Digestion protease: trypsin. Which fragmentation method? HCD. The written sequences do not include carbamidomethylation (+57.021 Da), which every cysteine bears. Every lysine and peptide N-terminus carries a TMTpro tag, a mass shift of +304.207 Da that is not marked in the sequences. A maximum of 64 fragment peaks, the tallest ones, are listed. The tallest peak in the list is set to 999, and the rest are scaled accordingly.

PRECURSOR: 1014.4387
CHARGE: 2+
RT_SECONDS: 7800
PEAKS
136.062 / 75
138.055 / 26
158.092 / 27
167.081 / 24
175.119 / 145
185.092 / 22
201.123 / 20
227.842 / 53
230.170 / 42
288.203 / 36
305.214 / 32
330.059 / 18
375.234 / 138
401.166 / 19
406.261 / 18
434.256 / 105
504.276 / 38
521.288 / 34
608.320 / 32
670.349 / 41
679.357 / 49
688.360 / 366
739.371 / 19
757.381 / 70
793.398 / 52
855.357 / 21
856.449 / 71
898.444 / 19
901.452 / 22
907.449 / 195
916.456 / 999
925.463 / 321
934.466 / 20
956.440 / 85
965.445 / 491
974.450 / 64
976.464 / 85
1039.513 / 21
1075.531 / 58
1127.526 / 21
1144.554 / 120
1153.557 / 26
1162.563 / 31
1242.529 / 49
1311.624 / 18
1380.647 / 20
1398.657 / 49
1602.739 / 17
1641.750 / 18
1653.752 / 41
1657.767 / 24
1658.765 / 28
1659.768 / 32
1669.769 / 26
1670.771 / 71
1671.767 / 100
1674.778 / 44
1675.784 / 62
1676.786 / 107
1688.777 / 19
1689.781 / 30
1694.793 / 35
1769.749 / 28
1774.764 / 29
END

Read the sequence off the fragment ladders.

Precursor m/z = 1014.4387, charge = 2+, neutral mass = 2026.863 Da.

Take water plus a proton (19.018) as the start and read the y series from the C-terminus:
y1 175.119: +156.101 = R
y2 288.203: +113.084 = L/I
y3 375.234: +87.031 = S
y4 504.276: +129.042 = E
y6 688.360: +184.084 = a gap, perhaps P + S
y7 855.357: +166.997 = S(+79.97)
From the last y ion up to MH+: 1172.51 = a stretch of undetermined residues

b ladder, starting at 1.007 for a proton, read from the N-terminus:
b1 434.256: +433.249 = E with the terminal +304.21
b2 521.288: +87.032 = S
b3 608.320: +87.032 = S
b4 679.357: +71.037 = A
b5 793.398: +114.041 = N
b6 907.449: +114.051 = N

Given the precursor mass, the b ion at 907.449 and the y ion at 855.357 break bonds that are 266.07 apart: a stretch of undetermined residues

From these steps alone: ESSANN[gap 266.07]S[Phospho][gap 184.084]ESLR. Leu and Ile weigh the same, so both are written L.

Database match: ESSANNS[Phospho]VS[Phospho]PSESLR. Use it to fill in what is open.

Gap 266.07 -> S[Phospho]V (266.067)
Gap 184.084 -> PS (184.085)
Peptide mass: 2026.857 Da (calculated).

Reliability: probable, 95%
Assigned peaks:
  175.119 y1
  288.203 y2
  375.234 y3
  504.276 y4
  688.360 y6
  855.357 y7
  434.256 b1
  521.288 b2
  608.320 b3
  679.357 b4
  793.398 b5
  907.449 b6
  158.092 y1-NH3
  670.349 y6-H2O
  757.381 y7-H3PO4
  856.449 y8-H3PO4
  976.464 b7-H3PO4
  1075.531 b8-H3PO4
  1242.529 b9-H3PO4
  406.261 a1
  965.445 precursor-H3PO4^2+
  167.081 PS-H2O internal
  185.092 PS internal
  201.123 SL internal
  401.166 PSES internal
  305.214 whole tag